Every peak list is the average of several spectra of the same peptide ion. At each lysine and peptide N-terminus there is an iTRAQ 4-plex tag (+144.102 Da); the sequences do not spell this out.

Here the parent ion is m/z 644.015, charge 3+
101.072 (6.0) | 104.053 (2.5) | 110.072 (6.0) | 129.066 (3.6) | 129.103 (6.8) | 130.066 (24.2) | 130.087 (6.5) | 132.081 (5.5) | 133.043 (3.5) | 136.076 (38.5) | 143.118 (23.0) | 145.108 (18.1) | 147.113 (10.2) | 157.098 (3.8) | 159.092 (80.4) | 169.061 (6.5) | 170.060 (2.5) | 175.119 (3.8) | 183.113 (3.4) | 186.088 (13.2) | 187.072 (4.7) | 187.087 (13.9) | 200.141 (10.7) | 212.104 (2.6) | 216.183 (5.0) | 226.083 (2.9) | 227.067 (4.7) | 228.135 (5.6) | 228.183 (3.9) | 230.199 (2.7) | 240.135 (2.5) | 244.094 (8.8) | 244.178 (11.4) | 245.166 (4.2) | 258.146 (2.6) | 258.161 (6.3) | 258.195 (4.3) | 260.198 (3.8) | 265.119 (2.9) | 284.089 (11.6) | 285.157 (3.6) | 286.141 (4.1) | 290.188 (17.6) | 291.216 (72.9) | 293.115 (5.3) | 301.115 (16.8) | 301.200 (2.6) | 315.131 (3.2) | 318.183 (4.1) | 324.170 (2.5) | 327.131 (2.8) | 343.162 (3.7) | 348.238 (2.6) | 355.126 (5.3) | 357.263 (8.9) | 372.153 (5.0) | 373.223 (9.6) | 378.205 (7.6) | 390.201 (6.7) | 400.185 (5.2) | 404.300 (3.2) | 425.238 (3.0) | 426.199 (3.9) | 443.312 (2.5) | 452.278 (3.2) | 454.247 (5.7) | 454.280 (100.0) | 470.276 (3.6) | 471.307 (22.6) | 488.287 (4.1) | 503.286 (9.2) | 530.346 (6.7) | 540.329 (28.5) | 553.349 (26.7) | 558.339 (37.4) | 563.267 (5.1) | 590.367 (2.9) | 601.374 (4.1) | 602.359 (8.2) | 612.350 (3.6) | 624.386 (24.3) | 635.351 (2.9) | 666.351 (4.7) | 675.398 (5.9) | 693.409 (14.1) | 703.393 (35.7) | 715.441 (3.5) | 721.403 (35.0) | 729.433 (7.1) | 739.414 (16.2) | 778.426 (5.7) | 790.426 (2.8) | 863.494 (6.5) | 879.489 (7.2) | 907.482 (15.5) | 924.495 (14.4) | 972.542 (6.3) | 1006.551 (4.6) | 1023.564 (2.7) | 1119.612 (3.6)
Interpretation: VLNSYWVGQDAVYK
Match confidence: very high, 99%
PTMs: only the fixed ones
Formula: C85[13C]6H136N20[15N]2O24
Calculated monoisotopic mass: 1929.0240 Da
Matched intensity: 68%
Backbone bonds with an ion: 12 of 13
Residues whose order the peaks leave open: G8-Q9
Fragment matches: y2 454.280, imm(W) 159.092, y1 291.216, imm(Y) 136.076, b4 558.339, b5-18 703.393, b5 721.403, b4-18 540.329, y3 553.349, y4 624.386, b3 471.307, whole tag 145.108, int GQD 301.115, y5 739.414, b6 907.482, y7 924.495, a5 693.409, int GQ 186.088, b1 244.178, int LN-28 200.141, b2 357.263, int QD 244.094, a6 879.489, int VG-28 129.103, a4 530.346, imm(Q) 101.072, int LN 228.135, int VGQD 400.185, a1 216.183, int GQDA 372.153, int DA 187.072, b7 1006.551, int DAV 286.141, int VG 157.098, int VGQ 285.157, int QDA 315.131, y6-18^2 425.238, y8 1023.564, a3 443.312

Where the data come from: The sample was prepared from Plasmodium falciparum. The fragments were produced by HCD.